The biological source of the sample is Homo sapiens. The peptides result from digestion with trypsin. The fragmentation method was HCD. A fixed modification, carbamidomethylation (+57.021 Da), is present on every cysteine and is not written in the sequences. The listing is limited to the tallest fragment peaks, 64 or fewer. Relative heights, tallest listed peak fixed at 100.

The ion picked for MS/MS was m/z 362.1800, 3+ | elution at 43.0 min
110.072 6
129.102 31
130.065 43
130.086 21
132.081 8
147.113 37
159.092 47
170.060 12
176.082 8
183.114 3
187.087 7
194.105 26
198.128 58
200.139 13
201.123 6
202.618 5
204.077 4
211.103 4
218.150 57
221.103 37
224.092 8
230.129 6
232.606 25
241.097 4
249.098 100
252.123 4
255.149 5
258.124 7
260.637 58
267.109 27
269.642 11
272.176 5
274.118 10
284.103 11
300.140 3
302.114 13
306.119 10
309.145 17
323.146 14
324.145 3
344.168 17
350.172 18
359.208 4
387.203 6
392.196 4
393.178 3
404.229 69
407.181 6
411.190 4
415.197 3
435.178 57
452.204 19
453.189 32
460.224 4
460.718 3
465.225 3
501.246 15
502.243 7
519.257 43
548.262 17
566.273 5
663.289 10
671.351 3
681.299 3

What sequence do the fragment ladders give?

Precursor: m/z 362.1800; charge: 3+; neutral mass: 1083.518 Da.

The y ions, taken from the C-terminus, build up from water plus a proton (19.018):
y1 147.113: +128.095 = K
y2 218.150: +71.037 = A
y3 404.229: +186.079 = W
y4 519.257: +115.028 = D
From the end of the y ladder to the whole peptide (MH+): 565.27 = a stretch that the mass alone does not identify

From a start of one proton (1.007), the b ions read from the N-terminal end:
b2 267.109: +266.102 = a gap that could be E + H
b3 453.189: +186.080 = W
b4 566.273: +113.084 = L/I
b5 681.299: +115.026 = D
What remains between the final b ion and the whole peptide (MH+, less water)? 385.22 = a stretch that the mass alone does not identify

These steps get as far as <gap 266.102>WLDWAK, leaving the gaps open. Mass does not tell L from I, so L stands for either.

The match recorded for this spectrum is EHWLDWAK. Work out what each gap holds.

266.102 Da is EH, whose residues add up to 266.102.
Its calculated mass is 1083.514 Da, and the precursor gives 1083.518.

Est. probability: 0.99
Ion assignments: 110.072 -> imm(H) | 129.102 -> y(1)-H2O+ | 130.086 -> y(1)-NH3+ | 147.113 -> y(1)+ | 159.092 -> imm(W) | 194.105 -> y(3)-NH3++ | 200.139 -> y(2)-H2O+ | 201.123 -> y(2)-NH3+ | 202.618 -> y(3)++ | 218.150 -> y(2)+ | 230.129 -> int. WA-CO | 249.098 -> b(2)-H2O+ | 258.124 -> int. WA | 267.109 -> b(2)+ | 274.118 -> int. DW-CO | 302.114 -> int. DW | 324.145 -> int. HW | 387.203 -> y(3)-NH3+ | 404.229 -> y(3)+ | 415.197 -> int. WLD | 435.178 -> b(3)-H2O+ | 453.189 -> b(3)+ | 501.246 -> y(4)-H2O+ | 519.257 -> y(4)+ | 548.262 -> b(4)-H2O+ | 566.273 -> b(4)+ | 663.289 -> b(5)-H2O+ | 681.299 -> b(5)+